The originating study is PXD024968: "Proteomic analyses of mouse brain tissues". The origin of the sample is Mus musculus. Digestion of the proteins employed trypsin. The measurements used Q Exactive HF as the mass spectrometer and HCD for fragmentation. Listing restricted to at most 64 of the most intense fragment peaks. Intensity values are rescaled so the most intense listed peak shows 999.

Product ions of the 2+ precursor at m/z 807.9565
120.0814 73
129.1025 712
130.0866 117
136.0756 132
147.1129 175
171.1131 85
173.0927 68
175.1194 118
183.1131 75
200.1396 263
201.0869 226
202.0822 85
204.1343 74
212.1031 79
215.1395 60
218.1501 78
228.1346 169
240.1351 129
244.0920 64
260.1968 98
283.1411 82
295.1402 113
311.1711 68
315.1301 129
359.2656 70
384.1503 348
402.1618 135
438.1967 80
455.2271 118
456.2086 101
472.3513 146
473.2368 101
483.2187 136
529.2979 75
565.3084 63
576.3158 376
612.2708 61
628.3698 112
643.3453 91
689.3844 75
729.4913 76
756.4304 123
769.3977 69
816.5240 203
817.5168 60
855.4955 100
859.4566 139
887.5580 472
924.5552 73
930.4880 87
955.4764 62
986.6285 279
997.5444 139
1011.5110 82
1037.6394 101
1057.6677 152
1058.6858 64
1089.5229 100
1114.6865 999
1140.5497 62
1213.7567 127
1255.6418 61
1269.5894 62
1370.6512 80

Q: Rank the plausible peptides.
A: AENSVGAVASSAVLVIK [secure, 99%]

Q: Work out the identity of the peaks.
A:
y12	1114.6865
y1-H2O	129.1025
y9	887.5580
b4-H2O	384.1503
y10	986.6285
b2	201.0869
y8	816.5240
y1	147.1129
VGA internal	228.1346
y11	1057.6677
y4	472.3513
b5-H2O	483.2187
b4	402.1618
b3	315.1301
y13	1213.7567
y1-NH3	130.0866
y2	260.1968
AV internal	171.1131
NS internal	202.0822
y7	729.4913
y3	359.2656
a2	173.0927
EN internal	244.0920
b7-NH3	612.2708